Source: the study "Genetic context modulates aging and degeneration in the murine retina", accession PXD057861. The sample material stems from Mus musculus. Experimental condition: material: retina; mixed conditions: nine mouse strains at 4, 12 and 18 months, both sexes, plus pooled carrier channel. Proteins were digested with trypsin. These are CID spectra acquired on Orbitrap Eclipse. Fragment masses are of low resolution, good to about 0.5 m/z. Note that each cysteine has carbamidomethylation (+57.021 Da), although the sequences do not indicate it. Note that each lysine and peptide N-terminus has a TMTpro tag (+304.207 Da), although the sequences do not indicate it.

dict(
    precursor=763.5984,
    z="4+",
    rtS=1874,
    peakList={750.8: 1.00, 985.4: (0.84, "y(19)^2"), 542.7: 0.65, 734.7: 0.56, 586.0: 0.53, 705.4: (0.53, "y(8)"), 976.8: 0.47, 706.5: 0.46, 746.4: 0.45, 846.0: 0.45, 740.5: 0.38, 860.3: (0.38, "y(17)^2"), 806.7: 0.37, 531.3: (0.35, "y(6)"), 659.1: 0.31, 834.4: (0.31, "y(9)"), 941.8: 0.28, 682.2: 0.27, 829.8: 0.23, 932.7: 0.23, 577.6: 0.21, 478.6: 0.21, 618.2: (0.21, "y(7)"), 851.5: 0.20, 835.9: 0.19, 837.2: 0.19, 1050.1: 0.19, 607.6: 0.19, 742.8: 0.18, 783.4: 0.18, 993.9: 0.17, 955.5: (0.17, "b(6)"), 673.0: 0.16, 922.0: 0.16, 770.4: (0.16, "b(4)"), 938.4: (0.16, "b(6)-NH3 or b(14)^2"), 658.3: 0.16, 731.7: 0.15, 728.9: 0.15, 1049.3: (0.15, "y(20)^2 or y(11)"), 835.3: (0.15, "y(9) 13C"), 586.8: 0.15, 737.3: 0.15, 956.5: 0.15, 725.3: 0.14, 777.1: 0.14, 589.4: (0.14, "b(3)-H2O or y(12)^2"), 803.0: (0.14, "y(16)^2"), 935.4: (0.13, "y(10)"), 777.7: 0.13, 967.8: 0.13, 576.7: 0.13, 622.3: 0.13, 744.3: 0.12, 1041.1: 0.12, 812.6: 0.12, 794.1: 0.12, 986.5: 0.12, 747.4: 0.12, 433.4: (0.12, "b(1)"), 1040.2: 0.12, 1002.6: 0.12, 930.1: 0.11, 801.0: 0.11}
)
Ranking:
  QSSYGQQSYNNQGQQNTESSGGQGGR (0.99)
Monoisotopic mass: 3050.3635 Da | Error: +0.3 ppm | Intensity explained: 25% | Backbone bonds with an ion: 11 of 25 | Precursor neutral mass: 3050.364 Da